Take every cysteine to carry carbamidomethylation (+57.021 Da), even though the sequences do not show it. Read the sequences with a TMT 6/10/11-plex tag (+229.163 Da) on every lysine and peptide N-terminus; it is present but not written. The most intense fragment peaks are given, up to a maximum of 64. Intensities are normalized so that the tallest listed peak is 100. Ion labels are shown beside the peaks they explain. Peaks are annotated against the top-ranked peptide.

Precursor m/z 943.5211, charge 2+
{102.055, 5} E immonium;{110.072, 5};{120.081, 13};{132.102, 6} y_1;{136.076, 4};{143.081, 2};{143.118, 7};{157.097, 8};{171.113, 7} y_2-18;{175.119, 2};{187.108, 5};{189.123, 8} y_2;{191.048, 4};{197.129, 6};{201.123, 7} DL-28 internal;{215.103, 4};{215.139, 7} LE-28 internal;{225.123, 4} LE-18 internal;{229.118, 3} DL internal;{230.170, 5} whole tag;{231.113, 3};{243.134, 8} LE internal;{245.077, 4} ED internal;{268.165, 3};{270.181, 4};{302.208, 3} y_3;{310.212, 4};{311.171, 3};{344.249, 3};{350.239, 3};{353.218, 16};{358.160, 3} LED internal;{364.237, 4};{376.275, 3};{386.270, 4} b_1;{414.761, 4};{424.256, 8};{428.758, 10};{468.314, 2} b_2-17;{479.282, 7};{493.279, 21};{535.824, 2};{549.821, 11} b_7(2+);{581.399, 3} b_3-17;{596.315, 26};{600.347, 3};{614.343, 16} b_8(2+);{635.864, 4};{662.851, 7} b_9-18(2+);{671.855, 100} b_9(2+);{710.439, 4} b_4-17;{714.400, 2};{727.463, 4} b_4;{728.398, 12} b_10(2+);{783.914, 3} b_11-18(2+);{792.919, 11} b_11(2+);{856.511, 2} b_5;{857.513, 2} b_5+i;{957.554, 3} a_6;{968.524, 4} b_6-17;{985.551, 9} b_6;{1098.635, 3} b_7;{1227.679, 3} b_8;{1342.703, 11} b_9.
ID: RVLEEELEDLELGL
Confidence: secure, 99%
Elemental formula: C80[13C]4H141N18[15N]O29
Monoisotopic mass: 1885.0247 Da
Mass error: +1.6 ppm
Matched intensity: 59%
Cleavages seen: 11 of 13
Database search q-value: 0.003
Organism: Mus musculus
Order taken from the database: V2-E4

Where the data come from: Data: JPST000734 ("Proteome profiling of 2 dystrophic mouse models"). Sample source (organism): Mus musculus. Sample conditions: strain: C57BL/6 background; material: tibialis anterior muscle; health: mixed: healthy and Duchenne muscular dystrophy models; multiplexed genotypes: wild type, mdx, mdx52 (3 mice each); fraction: IEF fraction 10. Proteolytic enzyme: trypsin. Spectra from Q Exactive, fragmentation method HCD.